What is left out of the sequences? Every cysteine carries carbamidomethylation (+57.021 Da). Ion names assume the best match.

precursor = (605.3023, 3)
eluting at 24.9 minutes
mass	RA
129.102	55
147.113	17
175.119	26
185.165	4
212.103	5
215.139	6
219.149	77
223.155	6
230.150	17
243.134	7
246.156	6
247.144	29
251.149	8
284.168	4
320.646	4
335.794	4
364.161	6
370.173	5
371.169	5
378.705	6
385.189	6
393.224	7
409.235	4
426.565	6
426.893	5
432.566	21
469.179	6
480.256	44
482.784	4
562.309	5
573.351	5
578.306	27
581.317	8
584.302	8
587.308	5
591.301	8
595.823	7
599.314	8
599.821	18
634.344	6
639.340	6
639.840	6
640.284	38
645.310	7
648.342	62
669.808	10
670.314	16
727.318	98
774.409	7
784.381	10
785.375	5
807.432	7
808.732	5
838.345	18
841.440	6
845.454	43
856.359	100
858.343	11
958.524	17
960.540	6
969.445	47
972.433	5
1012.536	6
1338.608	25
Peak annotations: 175.119 -> y1 +R | 246.156 -> y2 +A | 393.224 -> y3 +F | 480.256 -> y4 +S | 640.284 -> y5 +C | 320.646 -> y5 2+ | 727.318 -> y6 +S | 364.161 -> y6 2+ | 856.359 -> y7 +E | 969.445 -> y8 +L | 1338.608 -> y12 | 669.808 -> y12 2+ | 784.381 -> y14 2+ +TK | 247.144 -> b2 +FV | 774.409 -> b7 | 845.454 -> b8 +A | 958.524 -> b9 +L | 838.345 -> y7-H2O | 378.705 -> b7-H2O 2+ | 219.149 -> a2 | 212.103 -> int. PN | 215.139 -> int. LE-CO | 230.150 -> int. TK | 243.134 -> int. LE | 370.173 -> int. PNSA
Sequence: FVTKPNSALESCSFAR, very strong
Mods: only the fixed ones | Chemical formula: C79H124N22O25S | Precursor mass error: +1.2 ppm | Explained intensity: 62% | Bonds covered: 11 of 15 | Protein match: Ran GTPase-activating protein 1 (RANGAP1, P46060) | Protein positions: 562-577

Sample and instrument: The sample was prepared from Homo sapiens. Sample details: run type: fraction series; strain: Hep3B; material: cells; health: hepatocellular carcinoma; method: Q Exactive, data-dependent LC-MS/MS; fraction: fraction 11. Fragmentation was done with HCD.